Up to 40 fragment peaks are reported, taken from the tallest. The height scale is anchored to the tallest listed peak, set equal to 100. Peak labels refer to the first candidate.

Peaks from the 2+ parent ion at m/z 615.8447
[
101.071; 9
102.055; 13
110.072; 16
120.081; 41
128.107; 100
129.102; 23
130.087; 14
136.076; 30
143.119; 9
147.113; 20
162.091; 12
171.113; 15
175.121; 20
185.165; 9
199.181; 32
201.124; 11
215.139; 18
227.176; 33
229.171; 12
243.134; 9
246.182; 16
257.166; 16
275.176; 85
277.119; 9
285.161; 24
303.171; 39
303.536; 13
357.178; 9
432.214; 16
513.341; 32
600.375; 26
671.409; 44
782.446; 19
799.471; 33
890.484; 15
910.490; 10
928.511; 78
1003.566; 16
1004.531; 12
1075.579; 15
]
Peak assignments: 147.11 = y1 | 246.18 = y2 | 513.34 = y5 | 600.38 = y6 | 671.41 = y7 | 799.47 = y8 | 928.51 = y9 | 1075.58 = y10 | 303.17 = b2 | 432.21 = b3 | 129.10 = y1-H2O | 130.09 = y1-NH3 | 782.45 = y8-NH3 | 285.16 = b2-H2O | 128.11 = a1 | 275.18 = a2 | 143.12 = internal-AV-CO | 171.11 = internal-AV | 277.12 = internal-FE | 101.07 = Q immonium | 102.06 = E immonium | 120.08 = F immonium
Peptide call: (ac)-IFEQASPAVVK [fair, 75%]
Measured neutral mass: 1229.675 Da

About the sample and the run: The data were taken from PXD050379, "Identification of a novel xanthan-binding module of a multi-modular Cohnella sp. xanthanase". Source species: Cohnella sp. Conditions of this sample: strain: 56 VKM B-36720; genome: JAZDQE000000000; material: culture supernatant (secretome); extract: in-gel tryptic digest. The sample was digested using trypsin. Instrument: Q Exactive HF; fragmentation: HCD.